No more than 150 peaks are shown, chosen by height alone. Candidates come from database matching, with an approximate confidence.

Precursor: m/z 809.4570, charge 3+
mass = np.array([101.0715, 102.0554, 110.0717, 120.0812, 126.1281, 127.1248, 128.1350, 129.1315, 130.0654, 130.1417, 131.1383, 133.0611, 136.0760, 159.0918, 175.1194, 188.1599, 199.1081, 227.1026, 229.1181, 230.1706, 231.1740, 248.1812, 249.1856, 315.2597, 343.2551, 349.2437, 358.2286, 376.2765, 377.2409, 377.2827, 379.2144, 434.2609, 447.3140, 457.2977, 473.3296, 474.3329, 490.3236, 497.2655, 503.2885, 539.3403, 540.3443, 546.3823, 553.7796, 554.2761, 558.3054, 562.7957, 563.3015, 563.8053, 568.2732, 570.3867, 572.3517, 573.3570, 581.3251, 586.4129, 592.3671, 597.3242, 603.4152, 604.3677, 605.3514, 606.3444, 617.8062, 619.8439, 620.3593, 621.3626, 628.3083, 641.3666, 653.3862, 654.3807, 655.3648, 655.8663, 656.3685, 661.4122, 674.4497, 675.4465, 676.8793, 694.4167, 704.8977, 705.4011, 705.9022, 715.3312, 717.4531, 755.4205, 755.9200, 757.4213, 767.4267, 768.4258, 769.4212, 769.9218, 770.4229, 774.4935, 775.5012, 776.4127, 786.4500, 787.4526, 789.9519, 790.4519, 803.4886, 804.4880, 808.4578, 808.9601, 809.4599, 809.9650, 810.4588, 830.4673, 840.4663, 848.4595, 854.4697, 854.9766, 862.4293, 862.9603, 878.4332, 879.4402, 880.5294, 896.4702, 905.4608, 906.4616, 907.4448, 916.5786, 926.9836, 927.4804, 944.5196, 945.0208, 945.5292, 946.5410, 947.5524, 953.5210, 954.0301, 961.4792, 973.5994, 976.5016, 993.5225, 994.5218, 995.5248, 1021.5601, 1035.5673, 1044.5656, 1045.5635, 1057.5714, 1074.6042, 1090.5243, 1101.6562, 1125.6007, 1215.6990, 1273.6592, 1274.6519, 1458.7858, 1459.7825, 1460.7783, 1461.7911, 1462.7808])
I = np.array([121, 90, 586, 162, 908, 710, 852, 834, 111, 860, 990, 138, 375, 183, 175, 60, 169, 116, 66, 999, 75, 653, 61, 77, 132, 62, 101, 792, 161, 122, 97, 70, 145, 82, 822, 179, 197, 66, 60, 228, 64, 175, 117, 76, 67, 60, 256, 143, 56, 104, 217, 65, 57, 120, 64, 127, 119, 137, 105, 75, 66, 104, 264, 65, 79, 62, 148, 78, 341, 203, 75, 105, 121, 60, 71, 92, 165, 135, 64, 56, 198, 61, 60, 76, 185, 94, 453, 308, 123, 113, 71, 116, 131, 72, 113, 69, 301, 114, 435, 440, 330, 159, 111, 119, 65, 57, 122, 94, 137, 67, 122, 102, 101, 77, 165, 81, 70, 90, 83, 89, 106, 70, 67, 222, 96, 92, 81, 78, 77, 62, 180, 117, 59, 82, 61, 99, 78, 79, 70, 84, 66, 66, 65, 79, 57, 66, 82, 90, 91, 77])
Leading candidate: (tmt)-FIIAEIGQNHQGDLDVAK(tmt)
Confidence in the match: almost certain
Precursor mass error: +5.0 ppm; Cleavages seen: 17 of 17; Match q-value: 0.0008; Protein: N-acetylneuraminate-9-phosphate synthase (NANS, Q9NR45); Residues: 20-37; Species: Homo sapiens; Residues whose order the peaks leave open: none
Peaks accounted for: cleaved tag = 230.1706 | reporter ion = 131.1383 | reporter ion = 126.1281 | reporter ion = 130.1417 | reporter ion = 128.1350 | reporter ion = 129.1315 | y1 = 376.2765 | reporter ion = 127.1248 | H immonium = 110.0717 | b12^2+ = 769.4212 | p^3+ = 809.4599 | b12^2+ 13C = 769.9218 | b5 = 803.4886 | y7 = 946.5410 | b2 = 490.3236 | y3 = 546.3823 | F immonium = 120.0812 | b1 = 377.2409 | y2 = 447.3140 | y9-H2O^2+ = 597.3242 | b12^2+ 13C2 = 770.4229 | y1 13C = 377.2827 | Q immonium = 101.0715 | b4 = 674.4497 | b3 = 603.4152 | b5 13C = 804.4880 | y5 = 774.4935 | y4 = 661.4122 | y7 13C = 947.5524 | E immonium = 102.0554 | b6 = 916.5786 | y8-NH3 = 1057.5714 | b7 = 973.5994 | y9^2+ = 606.3444 | cleaved tag 13C = 231.1740 | y5 13C = 775.5012 | b10^2+ = 676.8793 | y8 = 1074.6042 | b8 = 1101.6562 | b9 = 1215.6990 | a1 = 349.2437

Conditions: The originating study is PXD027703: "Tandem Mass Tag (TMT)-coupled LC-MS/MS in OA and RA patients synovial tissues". The biological material was derived from Homo sapiens. The sample: run type: fraction series; material: synovial tissue; mixed groups: rheumatoid arthritis pools and osteoarthritis pools; extract: high pH reversed-phase peptide fraction. For digestion, trypsin was used. Which instrument and fragmentation? Q Exactive and HCD.